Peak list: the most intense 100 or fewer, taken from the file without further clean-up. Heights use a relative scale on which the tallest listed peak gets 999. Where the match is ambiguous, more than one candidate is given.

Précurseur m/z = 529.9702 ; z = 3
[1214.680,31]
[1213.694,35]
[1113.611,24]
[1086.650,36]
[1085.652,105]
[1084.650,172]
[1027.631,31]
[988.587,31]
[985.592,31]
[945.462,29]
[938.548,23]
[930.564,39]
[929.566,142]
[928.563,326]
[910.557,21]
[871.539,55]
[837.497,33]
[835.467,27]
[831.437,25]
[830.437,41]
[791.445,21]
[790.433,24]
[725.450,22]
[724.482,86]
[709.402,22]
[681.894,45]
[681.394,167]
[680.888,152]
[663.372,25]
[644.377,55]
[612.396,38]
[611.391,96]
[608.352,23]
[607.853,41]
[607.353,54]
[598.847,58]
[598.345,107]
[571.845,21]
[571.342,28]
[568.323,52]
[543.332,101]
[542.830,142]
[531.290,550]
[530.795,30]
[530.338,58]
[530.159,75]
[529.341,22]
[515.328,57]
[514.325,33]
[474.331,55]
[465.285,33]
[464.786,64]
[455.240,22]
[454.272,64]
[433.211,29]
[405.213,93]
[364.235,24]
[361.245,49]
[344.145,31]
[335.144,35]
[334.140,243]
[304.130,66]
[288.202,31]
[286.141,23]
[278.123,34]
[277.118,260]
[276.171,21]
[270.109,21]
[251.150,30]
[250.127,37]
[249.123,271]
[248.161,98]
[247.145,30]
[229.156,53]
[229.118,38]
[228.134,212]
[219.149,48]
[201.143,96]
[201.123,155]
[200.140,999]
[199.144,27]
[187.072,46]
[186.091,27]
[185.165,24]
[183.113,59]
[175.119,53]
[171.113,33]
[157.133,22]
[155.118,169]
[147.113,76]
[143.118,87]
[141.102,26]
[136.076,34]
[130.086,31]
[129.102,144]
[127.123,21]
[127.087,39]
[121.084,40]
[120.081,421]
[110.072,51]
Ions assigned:
147.113,y(1) +K
248.161,y(2) +T
361.245,y(3) +L
474.331,y(4) +L
611.391,y(5) +H
724.482,y(6) +I
871.539,y(7) +F
928.563,y(8) +G
464.786,y(8)++
1027.631,y(9) +V
514.325,y(9)++
1084.650,y(10) +G
542.830,y(10)++
1213.694,y(11) +E
607.353,y(11)++
680.888,y(12)++ +F
228.134,b(2) +[+57.0215]-AV
129.102,y(1)-H2O
130.086,y(1)-NH3
229.156,y(4)-NH3++
910.557,y(8)-H2O
598.345,y(11)-H2O++
200.140,a(2)
187.072,int(EG)
219.149,int(VF-CO)
247.145,int(VF)
249.123,int(FE-CO)
251.150,int(IH)
277.118,int(FE)
286.141,int(EGV)
334.140,int(FEG)
364.235,int(IHL)
433.211,int(VFEG)
455.240,int(GFIH)
465.285,int(HLLT)
110.072,imm. H
120.081,imm. F
121.084,imm. F 13C
201.143,a(2) 13C
250.127,int(FE-CO) 13C
278.123,int(FE) 13C
335.144,int(FEG) 13C
543.332,y(10)++ 13C
598.847,y(11)-H2O++ 13C
607.853,y(11)++ 13C
608.352,y(11)++ 13C2
612.396,y(5) 13C
681.394,y(12)++ 13C
681.894,y(12)++ 13C2
929.566,y(8) 13C
930.564,y(8) 13C2
1085.652,y(10) 13C
1086.650,y(10) 13C2
Top candidate: [+57.0215]-AVFEGVGFIHLLTK
Certainty: 80%
Precursor neutral mass: 1586.889 Da

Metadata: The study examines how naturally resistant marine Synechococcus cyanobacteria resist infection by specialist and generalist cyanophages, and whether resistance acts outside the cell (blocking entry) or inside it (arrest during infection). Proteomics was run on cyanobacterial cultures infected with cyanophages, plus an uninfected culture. Sample conditions: organism: Synechococcus; treatment: cyanophage infection. Digestion enzyme: trypsin. Spectra were acquired by HCD fragmentation; the instrument was Q Exactive.